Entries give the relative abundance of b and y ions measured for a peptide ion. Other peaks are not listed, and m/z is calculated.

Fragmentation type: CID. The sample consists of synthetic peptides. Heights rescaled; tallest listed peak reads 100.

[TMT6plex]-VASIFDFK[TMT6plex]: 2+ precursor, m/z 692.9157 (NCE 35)
329.24	22	b(1)
376.28	11	y(1)
400.28	12	b(2)
487.31	13	b(3)
523.34	100	y(2)
600.39	15	b(4)
638.37	10	y(3)
747.46	8	b(5)
785.44	26	y(4)
862.49	83	b(6)
898.52	7	y(5)
985.56	16	y(6)
1009.56	5	b(7)
1056.59	30	y(7)

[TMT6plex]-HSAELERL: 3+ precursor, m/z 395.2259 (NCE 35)
132.10	4	y(1)
184.12	10	b(1) 2+
209.13	1	y(3) 2+
227.63	44	b(2) 2+
263.15	48	b(3) 2+
265.67	13	y(4) 2+
288.20	17	y(2)
327.67	100	b(4) 2+
330.19	10	y(5) 2+
365.71	12	y(6) 2+
367.23	60	b(1)
384.22	39	b(5) 2+
409.22	4	y(7) 2+
417.25	45	y(3)
448.74	5	b(6) 2+
454.26	18	b(2)
525.30	15	b(3)
526.79	9	b(7) 2+
530.33	74	y(4)
654.34	16	b(4)
659.37	91	y(5)
730.41	8	y(6)

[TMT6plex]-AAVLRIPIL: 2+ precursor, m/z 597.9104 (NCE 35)
245.19	4	y(2)
301.21	19	b(1)
342.24	17	y(3)
362.76	4	y(6) 2+
370.75	98	b(5) 2+
372.24	17	b(2)
427.29	17	b(6) 2+
455.32	11	y(4)
471.31	34	b(3)
475.82	40	b(7) 2+
532.36	100	b(8) 2+
584.40	17	b(4)
611.42	6	y(5)
724.51	36	y(6)
740.50	13	b(5)
823.58	15	y(7)
853.58	11	b(6)
894.61	36	y(8)
950.63	6	b(7)
1063.72	4	b(8)

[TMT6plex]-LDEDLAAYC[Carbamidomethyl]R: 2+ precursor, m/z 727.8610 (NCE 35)
335.15	2	y(2)
343.25	10	b(1)
377.19	1	y(6) 2+
434.70	1	y(7) 2+
458.28	37	b(2)
498.21	5	y(3)
499.22	1	y(8) 2+
569.25	8	y(4)
587.32	10	b(3)
640.29	10	y(5)
702.35	100	b(4)
753.37	93	y(6)
815.43	16	b(5)
868.40	14	y(7)
886.47	23	b(6)
957.51	30	b(7)
997.44	32	y(8)
1112.47	16	y(9)
1120.57	10	b(8)
1280.60	9	b(9)

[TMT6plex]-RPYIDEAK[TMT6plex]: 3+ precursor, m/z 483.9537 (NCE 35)
323.70	1	b(3) 2+
376.28	11	y(1)
380.24	2	b(4) 2+
386.27	2	b(1)
437.75	100	b(5) 2+
447.31	16	y(2)
502.27	7	b(6) 2+
532.79	1	y(7) 2+
537.79	4	b(7) 2+
576.36	35	y(3)
646.39	20	b(3)
691.38	7	y(4)
874.50	2	b(5)

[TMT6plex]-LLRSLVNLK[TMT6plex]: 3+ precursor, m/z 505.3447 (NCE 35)
306.72	26	b(3) 2+
343.25	14	b(1)
350.24	14	b(4) 2+
351.74	3	y(4) 2+
376.28	100	y(1)
406.78	14	b(5) 2+
451.80	5	y(6) 2+
456.34	41	b(2)
489.36	69	y(2)
513.34	42	b(7) 2+
529.85	4	y(7) 2+
569.88	19	b(8) 2+
586.39	56	y(8) 2+
603.40	89	y(3)
612.44	3	b(3)
699.47	3	b(4)
702.47	22	y(4)
812.56	4	b(5)
815.56	7	y(5)
902.59	11	y(6)
911.62	4	b(6)
1025.67	3	b(7)
1138.75	3	b(8)

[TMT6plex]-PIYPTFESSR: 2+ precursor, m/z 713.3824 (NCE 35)
262.15	2	y(2)
327.22	2	b(1)
349.18	29	y(3)
363.67	2	y(6) 2+
412.20	32	y(7) 2+
440.31	60	b(2)
478.23	3	y(4)
603.37	93	b(3)
625.29	4	y(5)
700.42	2	b(4)
726.34	4	y(6)
801.47	18	b(5)
823.39	100	y(7)
948.54	17	b(6)
986.46	62	y(8)
1077.58	49	b(7)
1099.54	17	y(9)
1164.61	7	b(8)
1251.65	14	b(9)

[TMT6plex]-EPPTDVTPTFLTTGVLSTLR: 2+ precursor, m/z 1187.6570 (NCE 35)
359.21	8	b(1)
456.27	1	b(2)
589.37	1	y(5)
745.46	2	y(7)
769.39	24	b(5)
846.50	2	y(8)
868.46	5	b(6)
947.55	3	y(9)
960.03	1	y(18) 2+
969.51	8	b(7)
1008.55	100	y(19) 2+
1060.64	3	y(10)
1167.61	2	b(9)
1207.70	1	y(11)
1308.75	1	y(12)
1314.68	2	b(10)
1405.80	21	y(13)
1427.76	2	b(11)
1506.85	9	y(14)
1605.92	24	y(15)
1720.95	2	y(16)
1919.05	3	y(18)

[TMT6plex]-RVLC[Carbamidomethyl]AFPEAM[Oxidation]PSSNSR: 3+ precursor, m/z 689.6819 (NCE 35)
324.16	12	y(6) 2+
376.19	12	y(3)
379.73	6	b(4) 2+
415.25	18	b(5) 2+
488.78	94	b(6) 2+
537.31	18	b(7) 2+
546.24	53	y(10) 2+
550.26	12	y(5)
601.83	59	b(8) 2+
619.78	6	y(11) 2+
637.35	76	b(9) 2+
647.31	100	y(6)
655.30	41	y(12) 2+
710.87	71	b(10) 2+
794.35	6	y(7)
802.91	12	b(12) 2+
829.49	12	b(5)
846.43	6	b(13) 2+
865.38	24	y(8)
946.96	12	b(15) 2+
976.56	41	b(6)
1091.48	29	y(10)